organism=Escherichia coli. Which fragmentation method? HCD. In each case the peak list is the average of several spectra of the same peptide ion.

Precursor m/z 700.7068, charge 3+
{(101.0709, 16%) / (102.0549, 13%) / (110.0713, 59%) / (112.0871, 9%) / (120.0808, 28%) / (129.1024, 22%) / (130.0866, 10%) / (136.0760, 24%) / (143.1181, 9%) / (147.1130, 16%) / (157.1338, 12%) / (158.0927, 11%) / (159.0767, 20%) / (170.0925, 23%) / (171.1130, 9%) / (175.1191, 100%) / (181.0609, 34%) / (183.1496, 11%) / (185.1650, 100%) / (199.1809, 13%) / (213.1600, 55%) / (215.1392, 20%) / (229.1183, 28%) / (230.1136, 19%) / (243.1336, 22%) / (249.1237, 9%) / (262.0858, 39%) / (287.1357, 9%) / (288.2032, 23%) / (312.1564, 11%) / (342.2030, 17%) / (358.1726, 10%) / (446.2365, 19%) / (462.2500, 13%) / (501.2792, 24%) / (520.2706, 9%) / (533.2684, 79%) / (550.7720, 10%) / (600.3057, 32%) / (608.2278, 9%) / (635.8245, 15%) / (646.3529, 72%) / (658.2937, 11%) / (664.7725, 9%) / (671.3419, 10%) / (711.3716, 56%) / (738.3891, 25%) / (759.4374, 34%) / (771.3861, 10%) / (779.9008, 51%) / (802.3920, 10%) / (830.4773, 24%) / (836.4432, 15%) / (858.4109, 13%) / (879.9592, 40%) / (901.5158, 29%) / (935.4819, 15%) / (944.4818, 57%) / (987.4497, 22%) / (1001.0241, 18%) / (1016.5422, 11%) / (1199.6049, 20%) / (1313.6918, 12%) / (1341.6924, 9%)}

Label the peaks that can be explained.
immonium E 102.0549
immonium H 110.0713
immonium R-NH3 112.0871
y1-NH3 158.0927
SA internal 159.0767
y1 175.1191
a2 185.1650
b2 213.1600
LE-CO internal 215.1392
SAA internal 230.1136
LE internal 243.1336
y2-NH3 287.1357
b3 342.2030
y3-NH3 358.1726
y4 446.2365
y5 533.2684
b12++ 600.3057
b13++ 635.8245
y6 646.3529
b14++ 671.3419
y15++ 711.3716
y7 759.4374
y16-NH3++ 771.3861
y16++ 779.9008
y8 830.4773
y17++ 836.4432
y18++ 879.9592
y9 901.5158
y19-H2O++ 935.4819
y19++ 944.4818
y20++ 1001.0241
b12 1199.6049

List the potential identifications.
VLESLHGALAADAALLSAAER plus a sodium ion in place of a proton (+21.982 Da), site not determined - 0.99

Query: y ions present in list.
y1, y4, y5, y6, y7, y8, y9, y15, y16, y17, y18, y19 and y20.

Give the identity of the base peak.
m/z 185.1650 is a2: the first 2 residues (VL), charge 1+, minus CO.